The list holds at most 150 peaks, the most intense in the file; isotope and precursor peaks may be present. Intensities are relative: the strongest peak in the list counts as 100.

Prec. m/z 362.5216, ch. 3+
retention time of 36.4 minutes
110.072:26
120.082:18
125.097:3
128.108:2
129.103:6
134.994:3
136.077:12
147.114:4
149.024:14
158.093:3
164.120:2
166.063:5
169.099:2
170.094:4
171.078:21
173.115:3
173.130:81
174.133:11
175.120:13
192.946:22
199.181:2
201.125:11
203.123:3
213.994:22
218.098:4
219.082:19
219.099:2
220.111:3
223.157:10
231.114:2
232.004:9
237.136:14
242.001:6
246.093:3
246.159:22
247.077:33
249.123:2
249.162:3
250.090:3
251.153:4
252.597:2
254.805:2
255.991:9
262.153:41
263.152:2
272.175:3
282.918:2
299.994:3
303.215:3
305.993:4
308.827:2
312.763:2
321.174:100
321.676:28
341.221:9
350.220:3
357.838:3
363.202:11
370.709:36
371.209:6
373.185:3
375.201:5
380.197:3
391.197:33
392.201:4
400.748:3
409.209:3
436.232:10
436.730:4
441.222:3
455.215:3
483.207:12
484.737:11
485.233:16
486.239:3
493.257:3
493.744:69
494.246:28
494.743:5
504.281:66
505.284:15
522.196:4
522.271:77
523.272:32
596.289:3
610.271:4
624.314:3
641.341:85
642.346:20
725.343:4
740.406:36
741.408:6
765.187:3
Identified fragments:
immonium H: 110.072
y1-17: 158.093
y1: 175.120
internal N[Deamidated]M-28: 219.082
internal HI-28: 223.157
internal VH: 237.136
internal N[Deamidated]M: 247.077
internal HI: 251.153
y2: 262.153
y5(2+): 321.174
y5(2+) iso1: 321.676
internal VHI: 350.220
y6(2+): 370.709
y6(2+) iso1: 371.209
y3-18: 373.185
internal HIE: 380.197
y3: 391.197
y3 iso1: 392.201
y7(2+): 436.232
y7(2+) iso1: 436.730
internal N[Deamidated]MVH: 483.207
y8-18(2+): 484.737
y8-17(2+): 485.233
y8(2+): 493.744
y8(2+) iso1: 494.246
y8(2+) iso2: 494.743
y4: 504.281
y4 iso1: 505.284
y5-17: 624.314
y5: 641.341
y5 iso1: 642.346
y6: 740.406
y6 iso1: 741.408
Possible sequences: {"VN[Deamidated]MVHIESR": "99%"}
Modifications: deamidation on N2; Formula: C45H76N14O15S; Matched intensity: 60%; Bonds covered: 8 of 8; From protein: Tryptophan 5-hydroxylase 2 (TPH2, Q8IWU9); Position in protein: 89-97; Precursor neutral mass: 1084.543 Da; Order not shown by the fragments: none

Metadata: Organism(s): Homo sapiens. The proteins underwent trypsin digestion. The fragments were produced by HCD.